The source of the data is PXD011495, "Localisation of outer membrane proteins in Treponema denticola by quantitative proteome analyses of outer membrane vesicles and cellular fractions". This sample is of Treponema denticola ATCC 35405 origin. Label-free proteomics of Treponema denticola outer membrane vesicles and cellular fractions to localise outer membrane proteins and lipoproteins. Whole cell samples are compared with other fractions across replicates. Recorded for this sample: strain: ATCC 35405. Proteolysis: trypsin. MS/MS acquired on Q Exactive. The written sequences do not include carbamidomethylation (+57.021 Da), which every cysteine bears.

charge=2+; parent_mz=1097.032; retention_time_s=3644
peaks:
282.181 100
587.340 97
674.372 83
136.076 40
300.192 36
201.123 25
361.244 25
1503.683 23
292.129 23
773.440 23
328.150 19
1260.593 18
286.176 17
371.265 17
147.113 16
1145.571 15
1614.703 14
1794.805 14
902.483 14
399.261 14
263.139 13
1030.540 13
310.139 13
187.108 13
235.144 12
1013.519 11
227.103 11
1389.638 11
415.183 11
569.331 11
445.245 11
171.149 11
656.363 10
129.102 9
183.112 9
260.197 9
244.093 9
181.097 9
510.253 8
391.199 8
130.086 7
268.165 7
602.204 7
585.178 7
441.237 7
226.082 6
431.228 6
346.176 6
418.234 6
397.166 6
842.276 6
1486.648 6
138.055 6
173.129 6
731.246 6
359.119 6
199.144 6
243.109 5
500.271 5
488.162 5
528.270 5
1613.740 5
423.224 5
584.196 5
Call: LSVVYQNEDDQEVSPETLK [99%]
Modifications: none
Intensity explained: 90%
Backbone bonds with an ion: 15 of 18
Order not fixed by the main ion series: L1-S2, Y5-Q6, P15-E16
Identified fragments: 129.102 y(1)-H2O, 130.086 y(1)-NH3, 136.076 Y immonium, 147.113 y(1), 171.149 internal VV-CO, 173.129 a(2), 183.112 b(2)-H2O, 187.108 internal SV, 199.144 internal VV, 201.123 b(2), 226.082 internal NE-H2O, 227.103 internal PE, 235.144 internal VY-CO, 243.109 internal QN, 244.093 internal NE, 260.197 y(2), 263.139 internal VY, 268.165 internal SVV-H2O, 282.181 b(3)-H2O, 286.176 internal SVV, 292.129 internal YQ, 300.192 b(3), 310.139 internal PET-H2O, 328.150 internal PET, 359.119 internal NED, 361.244 y(3), 371.265 a(4), 391.199 internal VYQ, 399.261 b(4), 415.183 internal SPET, 441.237 internal PETL, 488.162 internal EDDQ, 569.331 y(5)-H2O, 587.340 y(5), 656.363 y(6)-H2O, 674.372 y(6), 773.440 y(7), 902.483 y(8), 1013.519 y(9)-NH3, 1030.540 y(9), 1145.571 y(10), 1260.593 y(11), 1389.638 y(12), 1486.648 y(13)-NH3, 1503.683 y(13), 1613.740 y(14)-H2O, 1614.703 y(14)-NH3, 1794.805 y(15)